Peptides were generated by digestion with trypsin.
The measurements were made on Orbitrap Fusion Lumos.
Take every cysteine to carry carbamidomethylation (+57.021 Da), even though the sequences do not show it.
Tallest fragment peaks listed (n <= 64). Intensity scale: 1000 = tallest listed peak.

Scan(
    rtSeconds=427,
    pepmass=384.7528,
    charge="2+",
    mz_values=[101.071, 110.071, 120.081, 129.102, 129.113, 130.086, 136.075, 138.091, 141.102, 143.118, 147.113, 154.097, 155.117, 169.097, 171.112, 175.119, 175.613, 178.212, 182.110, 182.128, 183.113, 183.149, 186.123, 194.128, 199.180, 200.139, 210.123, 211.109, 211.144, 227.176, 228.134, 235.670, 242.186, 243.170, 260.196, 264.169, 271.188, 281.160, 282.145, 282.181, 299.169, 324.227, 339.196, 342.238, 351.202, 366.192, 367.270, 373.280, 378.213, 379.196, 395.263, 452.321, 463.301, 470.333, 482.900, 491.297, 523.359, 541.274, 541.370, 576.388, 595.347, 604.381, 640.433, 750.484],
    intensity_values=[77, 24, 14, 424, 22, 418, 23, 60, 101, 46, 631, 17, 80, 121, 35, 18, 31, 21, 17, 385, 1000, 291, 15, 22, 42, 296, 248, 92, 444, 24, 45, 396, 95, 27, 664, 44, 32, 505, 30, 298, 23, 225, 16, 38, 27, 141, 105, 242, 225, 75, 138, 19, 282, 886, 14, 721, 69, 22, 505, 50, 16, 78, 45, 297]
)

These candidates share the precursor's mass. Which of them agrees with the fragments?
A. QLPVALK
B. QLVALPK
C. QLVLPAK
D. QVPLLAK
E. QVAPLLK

The answer is QVAPLLK, option E. Ion types: b and y; matched: 4 for A, 2 for B, 2 for C, 5 for D and 10 for E.

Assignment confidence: 0.99
Explained peaks: 101.07 -> a1 | 129.10 -> y1-H2O | 130.09 -> y1-NH3 | 141.10 -> internal-AP-CO | 143.12 -> internal-VA-CO | 147.11 -> y1 | 169.10 -> internal-AP | 171.11 -> internal-VA | 183.15 -> internal-PL-CO | 199.18 -> internal-LL-CO | 200.14 -> a2 | 210.12 -> b2-H2O | 211.11 -> b2-NH3 | 211.14 -> internal-PL | 227.18 -> internal-LL | 228.13 -> b2 | 235.67 -> y4²⁺ | 242.19 -> y2-H2O | 243.17 -> y2-NH3 | 260.20 -> y2 | 271.19 -> y5²⁺ | 281.16 -> b3-H2O | 282.15 -> b3-NH3 | 282.18 -> internal-APL | 299.17 -> b3 | 324.23 -> internal-PLL | 373.28 -> y3 | 378.21 -> b4-H2O | 379.20 -> b4-NH3 | 395.26 -> internal-APLL | 452.32 -> y4-H2O | 470.33 -> y4 | 491.30 -> b5-H2O | 541.37 -> y5 | 604.38 -> b6-H2O | 640.43 -> y6